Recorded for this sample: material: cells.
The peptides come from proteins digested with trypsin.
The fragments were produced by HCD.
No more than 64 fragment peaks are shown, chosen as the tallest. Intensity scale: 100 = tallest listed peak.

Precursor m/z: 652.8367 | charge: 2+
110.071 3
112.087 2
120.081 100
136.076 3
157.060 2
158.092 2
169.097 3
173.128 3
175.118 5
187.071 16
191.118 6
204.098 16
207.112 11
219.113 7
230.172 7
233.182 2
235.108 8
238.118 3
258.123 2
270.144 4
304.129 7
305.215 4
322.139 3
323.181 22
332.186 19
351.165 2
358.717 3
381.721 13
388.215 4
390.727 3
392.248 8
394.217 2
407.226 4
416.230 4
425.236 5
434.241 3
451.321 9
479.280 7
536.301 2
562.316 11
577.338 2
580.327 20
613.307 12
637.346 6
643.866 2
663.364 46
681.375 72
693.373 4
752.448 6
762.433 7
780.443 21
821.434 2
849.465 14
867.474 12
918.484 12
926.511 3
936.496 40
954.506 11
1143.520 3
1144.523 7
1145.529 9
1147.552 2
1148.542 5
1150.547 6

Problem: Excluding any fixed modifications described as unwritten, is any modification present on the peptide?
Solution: Yes, the peptide carries a TMTpro tag on the N-terminus.

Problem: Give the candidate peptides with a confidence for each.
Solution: [TMTpro]-SSTTVSSFAN 99%

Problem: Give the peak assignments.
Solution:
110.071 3 ?
112.087 2 ?
120.081 100 imm(F)
136.076 3 ?
157.060 2 ?
158.092 2 ?
169.097 3 ?
173.128 3 ?
175.118 5 ?
187.071 16 y2-NH3
191.118 6 internal-FA-CO
204.098 16 y2
207.112 11 internal-SF-CO
219.113 7 internal-FA
230.172 7 ?
233.182 2 ?
235.108 8 internal-SF
238.118 3 ?
258.123 2 ?
270.144 4 ?
304.129 7 internal-SSF-H2O
305.215 4 whole tag
322.139 3 internal-SSF
323.181 22 ?
332.186 19 ?
351.165 2 y3
358.717 3 ?
381.721 13 ?
388.215 4 ?
390.727 3 ?
392.248 8 b1
394.217 2 ?
407.226 4 ?
416.230 4 ?
425.236 5 ?
434.241 3 ?
451.321 9 ?
479.280 7 b2
536.301 2 ?
562.316 11 b3-H2O
577.338 2 ?
580.327 20 b3
613.307 12 ?
637.346 6 ?
643.866 2 ?
663.364 46 b4-H2O
681.375 72 b4
693.373 4 ?
752.448 6 a5
762.433 7 b5-H2O
780.443 21 b5
821.434 2 ?
849.465 14 b6-H2O
867.474 12 b6
918.484 12 ?
926.511 3 a7
936.496 40 b7-H2O
954.506 11 b7
1143.520 3 ?
1144.523 7 ?
1145.529 9 ?
1147.552 2 ?
1148.542 5 ?
1150.547 6 ?

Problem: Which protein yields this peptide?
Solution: Cullin-4B (CUL4B, Q13620), residues 179 to 188.

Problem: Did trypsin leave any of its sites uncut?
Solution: Zero.

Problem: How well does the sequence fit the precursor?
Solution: Calc. m/z 652.8363, error +0.6 ppm.

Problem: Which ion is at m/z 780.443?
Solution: The m/z 780.443 peak is b5, meaning the first 5 residues (SSTTV), charge 1+.